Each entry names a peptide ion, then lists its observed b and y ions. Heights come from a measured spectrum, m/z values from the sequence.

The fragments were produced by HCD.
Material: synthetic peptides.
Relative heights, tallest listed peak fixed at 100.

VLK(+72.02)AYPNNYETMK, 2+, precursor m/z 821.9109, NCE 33
<pre>
{147.113, 10} <y1>
{213.160, 9} <b2>
{379.201, 6} <y3>
{413.276, 47} <b3>
{484.313, 10} <b4>
{508.244, 9} <y4>
{580.258, 5} <y9^2>
{671.307, 6} <y5>
{785.350, 5} <y6>
{899.393, 7} <y7>
{996.445, 100} <y8>
{1159.509, 39} <y9>
{1230.546, 38} <y10>
{1430.662, 11} <y11>
</pre>

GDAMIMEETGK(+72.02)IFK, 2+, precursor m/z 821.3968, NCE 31
<pre>
{147.113, 18} <y1>
{173.056, 5} <b2>
{244.093, 100} <b3>
{294.181, 22} <y2>
{375.133, 38} <b4>
{407.265, 15} <y3>
{488.217, 18} <b5>
{577.792, 2} <y9^2>
{607.381, 6} <y4>
{618.268, 1} <b11^2>
{619.258, 1} <b6>
{664.403, 14} <y5>
{748.300, 11} <b7>
{765.451, 12} <y6>
{792.886, 1} <y13^2>
{894.493, 22} <y7>
{1023.536, 36} <y8>
{1154.576, 71} <y9>
{1267.660, 21} <y10>
{1348.612, 1} <b12>
{1398.701, 1} <y11>
</pre>

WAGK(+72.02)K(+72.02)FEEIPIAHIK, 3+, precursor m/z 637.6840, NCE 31
<pre>
{147.113, 47} <y1>
{258.124, 25} <b2>
{260.197, 11} <y2>
{339.719, 50} <y6^2>
{358.192, 23} <b5^2>
{396.261, 2} <y7^2>
{397.256, 22} <y3>
{431.727, 2} <b6^2>
{468.293, 36} <y4>
{496.248, 22} <b7^2>
{515.261, 16} <b4>
{525.303, 2} <y9^2>
{581.377, 5} <y5>
{598.837, 6} <y10^2>
{617.311, 3} <b9^2>
{678.430, 100} <y6>
{715.377, 32} <b5>
{791.514, 7} <y7>
{826.428, 4} <b13^2>
{827.464, 1} <y13^2>
{862.446, 10} <b6>
{882.970, 2} <b14^2>
{920.556, 10} <y8>
{991.488, 10} <b7>
{1049.599, 7} <y9>
{1120.531, 12} <b8>
{1196.667, 5} <y10>
{1233.615, 2} <b9>
{1396.783, 3} <y11>
</pre>

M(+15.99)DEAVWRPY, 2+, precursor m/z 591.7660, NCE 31
<pre>
{263.070, 69} <b2>
{279.134, 40} <y2>
{311.161, 1} <y4^2>
{360.695, 2} <y5^2>
{392.112, 50} <b3>
{435.235, 43} <y3>
{452.703, 2} <b7^2>
{463.149, 31} <b4>
{501.229, 1} <b8^2>
{562.218, 4} <b5>
{621.314, 100} <y4>
{720.383, 59} <y5>
{748.297, 1} <b6>
{791.420, 79} <y6>
{904.398, 7} <b7>
{920.462, 35} <y7>
{1035.489, 20} <y8>
</pre>

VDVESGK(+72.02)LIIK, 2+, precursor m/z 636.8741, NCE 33
<pre>
{147.113, 34} <y1>
{215.103, 67} <b2>
{260.197, 23} <y2>
{314.171, 21} <b3>
{373.281, 20} <y3>
{415.771, 3} <y7^2>
{443.214, 2} <b4>
{486.365, 15} <y4>
{530.246, 2} <b5>
{686.481, 6} <y5>
{743.503, 32} <y6>
{787.383, 2} <b7>
{830.535, 100} <y7>
{959.577, 77} <y8>
{1058.646, 34} <y9>
{1173.672, 25} <y10>
</pre>

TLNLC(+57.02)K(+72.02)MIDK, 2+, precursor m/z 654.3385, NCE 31
<pre>
{147.113, 42} <y1>
{215.139, 100} <b2>
{262.140, 44} <y2>
{329.182, 56} <b3>
{375.224, 21} <y3>
{433.709, 1} <y6^2>
{442.266, 10} <b4>
{506.264, 29} <y4>
{603.815, 2} <y9^2>
{706.380, 34} <y5>
{979.495, 2} <y7>
{1206.622, 2} <y9>
</pre>

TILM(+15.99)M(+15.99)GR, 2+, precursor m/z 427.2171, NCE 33
<pre>
{175.119, 37} <y1>
{215.139, 46} <b2>
{232.140, 10} <y2>
{263.609, 4} <y4^2>
{320.151, 19} <y5^2>
{328.223, 4} <b3>
{376.693, 4} <y6^2>
{379.176, 22} <y3>
{526.211, 46} <y4>
{639.295, 100} <y5>
{752.379, 5} <y6>
</pre>